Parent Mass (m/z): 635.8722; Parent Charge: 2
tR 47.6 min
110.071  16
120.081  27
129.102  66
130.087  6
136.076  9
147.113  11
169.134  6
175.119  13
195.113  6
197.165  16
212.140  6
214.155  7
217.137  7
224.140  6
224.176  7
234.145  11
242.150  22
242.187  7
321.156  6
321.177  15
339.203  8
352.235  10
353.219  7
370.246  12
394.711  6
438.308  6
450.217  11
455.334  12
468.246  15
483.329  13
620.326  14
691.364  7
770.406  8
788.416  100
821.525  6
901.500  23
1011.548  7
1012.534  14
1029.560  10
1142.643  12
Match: KLQLPAGLESSK
How sure: confident
PTMs: none
Theoretical neutral mass: 1269.7293 Da
Precursor error: +0.5 ppm
Backbone bonds with an ion: 10 of 11
Source protein: Protein FAM171A1 (FAM171A1, Q5VUB5)
Residues: 341-352
Taxon: Homo sapiens
Stretches of unproven order: G7-L8
Marked peaks: 788.42: y8; 129.10: y1-H2O; 901.50: y9; 242.15: int(LQ); 321.18: y3; 468.25: int(PAGLE); 1012.53: y10-NH3; 620.33: y6; 483.33: b4; 370.25: b3; 455.33: a4; 1142.64: y11; 147.11: y1; 450.22: y4; 234.15: y2; 1029.56: y10; 352.24: b3-H2O; 770.41: y8-H2O; 339.20: int(QLP); 691.36: y7; 224.18: b2-H2O; 214.16: int(LQ-CO); 242.19: b2; 1011.55: y10-H2O; 353.22: b3-NH3; 130.09: y1-NH3; 394.71: y8^2; 821.53: b8

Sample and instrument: The biological material was derived from Homo sapiens. Sample details: clinical group: histologically normal; time: adult; material: frontal cortex; extract: basic reversed-phase peptide fractionation; method: basic reversed-phase fractionation, LTQ Orbitrap Elite; fraction: 11. Protease used: trypsin. Fragmentation used: HCD.